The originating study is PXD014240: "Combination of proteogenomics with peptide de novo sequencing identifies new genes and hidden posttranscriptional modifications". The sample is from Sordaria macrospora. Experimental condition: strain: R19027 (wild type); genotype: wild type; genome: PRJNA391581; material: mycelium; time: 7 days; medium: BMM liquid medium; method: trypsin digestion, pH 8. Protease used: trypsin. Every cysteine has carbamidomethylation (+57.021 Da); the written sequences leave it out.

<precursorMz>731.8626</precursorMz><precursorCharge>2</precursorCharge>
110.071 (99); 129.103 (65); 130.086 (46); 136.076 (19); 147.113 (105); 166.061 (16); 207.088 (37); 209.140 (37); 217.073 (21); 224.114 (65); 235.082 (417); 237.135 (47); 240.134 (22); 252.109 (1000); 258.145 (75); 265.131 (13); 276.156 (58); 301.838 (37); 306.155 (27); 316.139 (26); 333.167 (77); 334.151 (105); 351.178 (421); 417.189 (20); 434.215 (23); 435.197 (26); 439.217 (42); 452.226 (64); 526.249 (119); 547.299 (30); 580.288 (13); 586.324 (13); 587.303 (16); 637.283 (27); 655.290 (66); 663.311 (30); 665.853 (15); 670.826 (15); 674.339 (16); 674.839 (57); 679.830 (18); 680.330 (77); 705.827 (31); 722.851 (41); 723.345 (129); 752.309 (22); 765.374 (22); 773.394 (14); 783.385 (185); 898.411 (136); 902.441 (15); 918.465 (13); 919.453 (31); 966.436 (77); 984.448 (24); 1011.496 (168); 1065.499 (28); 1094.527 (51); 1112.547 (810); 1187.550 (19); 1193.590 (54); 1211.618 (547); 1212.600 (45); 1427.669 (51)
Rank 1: NHVTLDKESYEK
Confidence: confident
Alternatives: none in contention
Modifications: none | Formula: C63H99N17O23 | Theoretical neutral mass: 1461.7100 Da | Matched intensity: 89% | Bonds covered: 11 of 11 | Species: Sordaria macrospora | Termini: one end was not made by the enzyme
Marked peaks: 110.07 Imm-H, 129.10 y1-H2O, 130.09 y1-NH3, 136.08 Imm-Y, 147.11 y1, 209.14 int(HV-CO), 224.11 a2, 235.08 b2-NH3, 237.14 int(HV), 252.11 b2, 258.15 y2-H2O, 276.16 y2, 333.17 b3-H2O, 334.15 b3-NH3, 351.18 b3, 434.22 b4-H2O, 435.20 b4-NH3, 439.22 y3, 452.23 b4, 526.25 y4, 547.30 b5-H2O, 637.28 y5-H2O, 655.29 y5, 663.31 b6-NH3, 674.84 y11(2+), 680.33 b6, 722.85 p-H2O(2+), 723.35 p-NH3(2+), 765.37 y6-H2O, 783.39 y6, 898.41 y7, 919.45 b8-H2O, 1011.50 y8, 1094.53 y9-H2O, 1112.55 y9, 1187.55 b10, 1193.59 y10-H2O, 1211.62 y10